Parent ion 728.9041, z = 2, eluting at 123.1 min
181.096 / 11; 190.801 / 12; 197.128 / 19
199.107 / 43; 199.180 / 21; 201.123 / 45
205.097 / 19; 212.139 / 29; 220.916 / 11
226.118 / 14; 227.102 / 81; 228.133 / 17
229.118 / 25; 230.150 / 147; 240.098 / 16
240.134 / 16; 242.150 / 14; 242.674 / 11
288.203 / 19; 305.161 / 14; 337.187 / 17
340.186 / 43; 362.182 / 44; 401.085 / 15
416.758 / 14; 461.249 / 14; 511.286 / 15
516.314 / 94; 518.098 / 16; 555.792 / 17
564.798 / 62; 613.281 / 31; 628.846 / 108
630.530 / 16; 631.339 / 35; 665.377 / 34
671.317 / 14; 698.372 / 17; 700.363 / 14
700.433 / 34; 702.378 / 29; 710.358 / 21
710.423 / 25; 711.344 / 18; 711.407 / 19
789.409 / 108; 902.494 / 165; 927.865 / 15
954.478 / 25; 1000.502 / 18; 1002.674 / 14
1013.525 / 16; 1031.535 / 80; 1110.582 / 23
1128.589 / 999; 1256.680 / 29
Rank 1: VTKPELSADILDR, 0.99
Molecular formula: C63H109N17O22
Theoretical neutral mass: 1455.7933 Da
Share of listed intensity explained: 78%
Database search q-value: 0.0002
Protein: Cell shape-determining protein MreB (mreB-1, Q8KEY5)
Residues: 270-282
Neutral mass: 1455.794 Da
Peptide ends: one end was not made by the enzyme
Stretches of unproven order: V1-T2, I10-R13
Fragment ions: 199.11 internal-PE-CO; 201.12 b2; 212.14 internal-TK-H2O; 227.10 internal-PE; 229.12 internal-DI; 230.15 internal-TK; 340.19 internal-PEL; 516.31 y4; 555.79 y10-H2O(2+); 564.80 y10(2+); 613.28 internal-PELSAD; 628.85 y11(2+); 631.34 y5; 702.38 y6; 789.41 y7; 902.49 y8; 1013.53 y9-H2O; 1031.54 y9; 1110.58 y10-H2O; 1128.59 y10; 1256.68 y11

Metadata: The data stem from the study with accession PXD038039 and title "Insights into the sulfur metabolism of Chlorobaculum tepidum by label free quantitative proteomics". Species sampled: Chlorobaculum tepidum TLS. Sample details: material: whole cell lysate; time: 20 hours post incubation. Digestion: trypsin. Fragment ions were generated by HCD.